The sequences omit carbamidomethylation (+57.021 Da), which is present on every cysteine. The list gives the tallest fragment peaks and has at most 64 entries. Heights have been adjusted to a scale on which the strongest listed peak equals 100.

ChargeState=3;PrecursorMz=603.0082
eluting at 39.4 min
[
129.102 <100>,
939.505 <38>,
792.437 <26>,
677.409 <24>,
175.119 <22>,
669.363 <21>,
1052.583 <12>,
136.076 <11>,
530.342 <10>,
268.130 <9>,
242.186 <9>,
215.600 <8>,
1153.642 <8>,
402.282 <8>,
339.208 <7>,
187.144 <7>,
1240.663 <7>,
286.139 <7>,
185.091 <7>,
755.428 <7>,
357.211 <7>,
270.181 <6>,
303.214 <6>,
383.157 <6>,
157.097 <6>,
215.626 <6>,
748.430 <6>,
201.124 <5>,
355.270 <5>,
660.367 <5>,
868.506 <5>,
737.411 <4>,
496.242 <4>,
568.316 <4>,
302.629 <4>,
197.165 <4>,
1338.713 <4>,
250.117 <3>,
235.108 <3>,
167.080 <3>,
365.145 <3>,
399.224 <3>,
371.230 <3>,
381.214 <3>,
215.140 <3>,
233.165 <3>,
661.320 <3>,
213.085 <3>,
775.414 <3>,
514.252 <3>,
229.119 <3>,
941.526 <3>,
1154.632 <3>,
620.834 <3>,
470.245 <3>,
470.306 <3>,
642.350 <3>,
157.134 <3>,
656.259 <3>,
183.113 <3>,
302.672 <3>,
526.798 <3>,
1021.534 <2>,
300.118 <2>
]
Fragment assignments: y1 +R at 175.119, y2 +K at 303.214, y3 +V at 402.282, y4 +Q at 530.342, y5 +F at 677.409, y5^2+ at 339.208, y6 +D at 792.437, y7 +F at 939.505, y8 +L at 1052.583, y8^2+ at 526.798, y9 +T at 1153.642, y10 +S at 1240.663, y10^2+ at 620.834, y11^2+ +P at 669.363, b2 +IK at 242.186, b3 +I at 355.270, b7 at 755.428, b8 +L at 868.506, y6-NH3 at 775.414, y9-H2O^2+ at 568.316, b7-H2O at 737.411, int. PS-CO at 157.097, int. PS-H2O at 167.080, int. PS at 185.091, int. TL-CO at 187.144, int. ID-CO at 201.124, int. DP at 213.085, int. TL at 215.140, int. ID at 229.119, int. PST-H2O at 268.130, int. PST at 286.139, int. DPS at 300.118, int. KID at 357.211, int. PSTL at 399.224, int. PSTLFD at 661.320
Best hit: IKIDPSTLFDFQVKR
Confidence: 98%
Elemental formula: C84H135N21O23 | Monoisotopic mass: 1806.0040 Da | Precursor mass error: -0.7 ppm | Bonds covered: 13 of 14 | Organism: Echinococcus multilocularis | Measured neutral mass: 1806.003 Da

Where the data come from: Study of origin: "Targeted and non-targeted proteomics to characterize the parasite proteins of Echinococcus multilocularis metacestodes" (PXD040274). Organism of origin: Echinococcus multilocularis. Experimental condition: material: metacestode vesicle tissue; method: nanoLC C18, Q Exactive, data-dependent label-free. Peptides were generated by digestion with trypsin. The fragmentation method was HCD.